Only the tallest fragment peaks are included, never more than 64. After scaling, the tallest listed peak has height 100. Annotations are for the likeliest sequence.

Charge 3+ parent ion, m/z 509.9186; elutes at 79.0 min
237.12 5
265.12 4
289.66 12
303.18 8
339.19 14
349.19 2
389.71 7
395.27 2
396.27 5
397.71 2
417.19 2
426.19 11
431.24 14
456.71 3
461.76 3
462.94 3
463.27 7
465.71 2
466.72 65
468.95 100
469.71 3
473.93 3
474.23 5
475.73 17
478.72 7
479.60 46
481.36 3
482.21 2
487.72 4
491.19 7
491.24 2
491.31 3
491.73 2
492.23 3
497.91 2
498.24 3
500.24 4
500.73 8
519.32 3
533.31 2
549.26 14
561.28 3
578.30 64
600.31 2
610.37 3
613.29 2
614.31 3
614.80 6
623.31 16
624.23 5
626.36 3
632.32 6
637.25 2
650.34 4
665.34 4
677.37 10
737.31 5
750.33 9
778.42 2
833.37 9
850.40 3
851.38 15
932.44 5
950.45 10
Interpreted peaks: a2+ = 237.12 | b2+ = 265.12 | y4++ = 289.66 | y2+ = 303.18 | y5++ = 339.19 | y6++ = 389.71 | y3+ = 431.24 | y4-NH3+ = 561.28 | y4+ = 578.30 | y10-H2O++ = 623.31 | y10++ = 632.32 | b5+ = 637.25 | y5+ = 677.37 | b6+ = 750.33 | y6+ = 778.42 | b7-H2O+ = 833.37 | b7+ = 851.38 | b8-H2O+ = 932.44 | b8+ = 950.45
Ranking:
* TYQEDLTVFQQR, very strong
Chemical formula: C67H102N18O23; Precursor error: -1.7 ppm; Backbone bonds with an ion: 7 of 11; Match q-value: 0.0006; Source protein: Pericentrin (Pcnt, P48725); Protein positions: 413-424

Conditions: The sample material stems from Mus musculus. Sample conditions: strain: mouse embryonic stem cells; material: nuclear extract; treatment: DSSO cross-linking; extract: anti-ARID1A immunoprecipitation, high-pH reversed-phase fractionated. The sample was digested using trypsin. Fragmentation: CID; instrument: Orbitrap Fusion Lumos.